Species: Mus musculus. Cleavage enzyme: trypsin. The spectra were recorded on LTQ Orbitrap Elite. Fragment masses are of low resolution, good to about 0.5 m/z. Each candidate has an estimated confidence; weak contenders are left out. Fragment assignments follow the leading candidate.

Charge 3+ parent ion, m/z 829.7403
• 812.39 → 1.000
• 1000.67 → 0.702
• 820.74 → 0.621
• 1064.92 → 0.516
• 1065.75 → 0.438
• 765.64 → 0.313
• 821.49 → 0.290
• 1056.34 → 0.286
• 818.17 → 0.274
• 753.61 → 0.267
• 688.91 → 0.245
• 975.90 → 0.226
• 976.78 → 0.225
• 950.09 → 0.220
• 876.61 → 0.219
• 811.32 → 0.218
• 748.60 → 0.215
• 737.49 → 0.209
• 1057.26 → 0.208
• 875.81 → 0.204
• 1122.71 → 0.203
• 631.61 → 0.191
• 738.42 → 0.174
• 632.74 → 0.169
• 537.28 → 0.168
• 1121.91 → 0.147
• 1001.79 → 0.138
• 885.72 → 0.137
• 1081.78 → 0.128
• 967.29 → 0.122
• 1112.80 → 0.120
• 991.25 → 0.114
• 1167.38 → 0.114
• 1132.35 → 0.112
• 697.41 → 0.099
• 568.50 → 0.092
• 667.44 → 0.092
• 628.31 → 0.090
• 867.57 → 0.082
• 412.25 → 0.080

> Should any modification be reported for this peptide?
Yes. What should be reported: a heavy SILAC label on K9, a heavy SILAC label on R12 and a heavy SILAC label on K22.

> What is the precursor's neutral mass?
2486.199 Da, found by subtracting 1.00728 from the m/z and multiplying the difference by 3.

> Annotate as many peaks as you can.
812.39 y14-H2O^2, 1000.67 y17^2, 1064.92 y18^2, 821.49 y14^2, 753.61 y13^2, 688.91 y12^2, 975.90 b17^2, 950.09 y16^2, 737.49 y7, 875.81 b15^2, 1122.71 b20-H2O^2, 631.61 y11^2, 537.28 y5, 1121.91 y19^2, 885.72 y15^2, 1167.38 b21^2, 667.44 y17^3

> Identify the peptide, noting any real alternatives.
GSTIETEQK[Label:13C(6)15N(2)]EDR[Label:13C(6)15N(4)]NEDAEPITAK[Label:13C(6)15N(2)]
How sure: secure

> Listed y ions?
y5, y7, y11, y12, y13, y14, y15, y16, y17, y18 and y19.